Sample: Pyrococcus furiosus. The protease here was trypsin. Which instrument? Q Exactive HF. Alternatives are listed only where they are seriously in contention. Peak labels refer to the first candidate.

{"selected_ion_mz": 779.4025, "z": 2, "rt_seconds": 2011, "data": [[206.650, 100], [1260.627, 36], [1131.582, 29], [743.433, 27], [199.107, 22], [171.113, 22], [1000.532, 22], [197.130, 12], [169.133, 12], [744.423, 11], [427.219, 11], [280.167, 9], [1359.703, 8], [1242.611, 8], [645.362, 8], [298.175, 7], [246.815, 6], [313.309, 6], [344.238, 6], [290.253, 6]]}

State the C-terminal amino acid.
Residue: arginine (R).

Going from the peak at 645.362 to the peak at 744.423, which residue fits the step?
The separation is 99.061, consistent with valine (V) at residue mass 99.068.

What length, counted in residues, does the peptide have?
The peptide has 13 residues.

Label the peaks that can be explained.
169.133 -> internal PV-CO; 171.113 -> a2; 197.130 -> internal PV; 199.107 -> b2; 280.167 -> b3-H2O; 298.175 -> b3; 427.219 -> b4; 645.362 -> y5; 744.423 -> y6; 1000.532 -> y8; 1131.582 -> y9; 1242.611 -> y10-H2O; 1260.627 -> y10; 1359.703 -> y11

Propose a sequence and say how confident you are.
TPVEMQQVELVER 99%

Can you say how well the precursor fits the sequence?
The mass error is +2.3 ppm, as the calculated m/z is 779.4007.

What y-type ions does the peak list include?
y5, y6, y8, y9, y10 and y11.

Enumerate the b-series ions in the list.
b2, b3 and b4.

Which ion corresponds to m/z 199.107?
m/z 199.107 corresponds to b2, i.e. the first 2 residues (TP), charge 1+.